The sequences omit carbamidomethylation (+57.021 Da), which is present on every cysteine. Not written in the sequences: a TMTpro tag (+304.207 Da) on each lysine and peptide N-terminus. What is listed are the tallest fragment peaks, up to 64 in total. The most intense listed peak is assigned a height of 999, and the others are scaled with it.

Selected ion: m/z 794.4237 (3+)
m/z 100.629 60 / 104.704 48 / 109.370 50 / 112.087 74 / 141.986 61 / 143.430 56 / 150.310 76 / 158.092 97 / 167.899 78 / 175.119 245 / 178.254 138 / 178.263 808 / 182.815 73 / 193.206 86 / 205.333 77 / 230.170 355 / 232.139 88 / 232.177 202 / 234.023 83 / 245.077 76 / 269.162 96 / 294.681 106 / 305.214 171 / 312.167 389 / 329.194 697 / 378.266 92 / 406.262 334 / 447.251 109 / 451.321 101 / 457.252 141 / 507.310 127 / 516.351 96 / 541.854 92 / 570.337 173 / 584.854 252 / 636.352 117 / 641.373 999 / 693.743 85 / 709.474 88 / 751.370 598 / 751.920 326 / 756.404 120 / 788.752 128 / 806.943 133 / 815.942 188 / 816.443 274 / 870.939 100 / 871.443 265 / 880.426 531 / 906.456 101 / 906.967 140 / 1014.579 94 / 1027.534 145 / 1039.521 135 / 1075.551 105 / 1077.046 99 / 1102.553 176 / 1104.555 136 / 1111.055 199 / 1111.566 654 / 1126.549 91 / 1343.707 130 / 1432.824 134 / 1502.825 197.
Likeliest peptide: TTEDEPSEKDALQPGR
Match confidence: 99%
Alternatives: nothing close
Chemical formula: C88[13C]14H167N23[15N]4O37
Precursor error: +5.3 ppm
Matched intensity: 50%
Bonds covered: 12 of 15
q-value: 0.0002
Source protein: Fructose-1,6-bisphosphatase isozyme 2 (Fbp2, P70695)
Measured neutral mass: 2380.249 Da
Explained peaks: {"641.373": "y6", "329.194": "y3", "751.370": "b4", "880.426": "b5", "312.167": "y3-NH3", "406.262": "b1", "816.443": "y12²⁺+i", "175.119": "y1", "815.942": "y12²⁺", "570.337": "y5", "305.214": "whole tag", "457.252": "y4", "806.943": "y12-H2O²⁺", "788.752": "prec-NH3³⁺", "507.310": "b2", "756.404": "y7", "636.352": "b3", "1075.551": "b14²⁺", "906.456": "b11²⁺", "870.939": "b10²⁺", "158.092": "y1-NH3", "378.266": "a1", "232.139": "y2", "245.077": "int ED", "112.087": "immonium R-NH3"}

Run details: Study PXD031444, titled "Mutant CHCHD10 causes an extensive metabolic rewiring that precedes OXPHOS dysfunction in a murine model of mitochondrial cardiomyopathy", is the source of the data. Sample source (organism): Mus musculus. Recorded for this sample: material: heart. The protease here was trypsin. Mass spectrometer: Orbitrap Fusion Lumos. Fragmentation method: HCD.